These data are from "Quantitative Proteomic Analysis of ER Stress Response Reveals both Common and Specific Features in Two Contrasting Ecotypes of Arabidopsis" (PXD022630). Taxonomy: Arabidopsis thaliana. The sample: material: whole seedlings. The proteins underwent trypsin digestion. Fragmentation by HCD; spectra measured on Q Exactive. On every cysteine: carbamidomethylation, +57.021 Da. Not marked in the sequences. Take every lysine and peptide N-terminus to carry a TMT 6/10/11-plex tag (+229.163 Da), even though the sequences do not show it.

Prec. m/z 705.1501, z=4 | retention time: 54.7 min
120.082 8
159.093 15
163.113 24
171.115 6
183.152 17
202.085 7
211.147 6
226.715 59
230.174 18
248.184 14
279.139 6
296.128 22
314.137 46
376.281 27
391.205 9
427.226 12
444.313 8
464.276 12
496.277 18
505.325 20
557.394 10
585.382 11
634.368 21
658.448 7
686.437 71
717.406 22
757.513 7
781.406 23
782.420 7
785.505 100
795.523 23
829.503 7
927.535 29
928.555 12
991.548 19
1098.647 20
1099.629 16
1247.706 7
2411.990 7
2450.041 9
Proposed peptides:
#1 ITLEVPTDLVALSNMPIM(ox)EEK - almost certain, 99%
PTMs: oxidation on M18; Calculated mass: 2816.5321 Da; Matched intensity: 72%; Bonds covered: 10 of 20; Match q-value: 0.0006; Neutral mass: 2816.571 Da; Order not shown by the fragments: I1-T2, P6-D8, L9-M15, P16-I17
Ions assigned:
- 171.115: internal VA
- 183.152: internal PI-CO
- 202.085: internal SN
- 211.147: internal PI
- 230.174: cleaved tag
- 296.128: internal PTD-H2O
- 314.137: internal PTD
- 376.281: y(1)
- 391.205: y(4)++
- 427.226: internal EVPT
- 444.313: b(2)
- 464.276: y(6)-CH4SO++
- 496.277: y(6)++
- 505.325: y(2)
- 557.394: b(3)
- 634.368: y(3)
- 658.448: a(4)
- 686.437: b(4)
- 717.406: y(4)-CH4SO
- 757.513: a(5)
- 781.406: y(4)
- 782.420: y(4) iso1
- 785.505: b(5)
- 927.535: y(6)-CH4SO
- 991.548: y(6)
- 1098.647: b(8)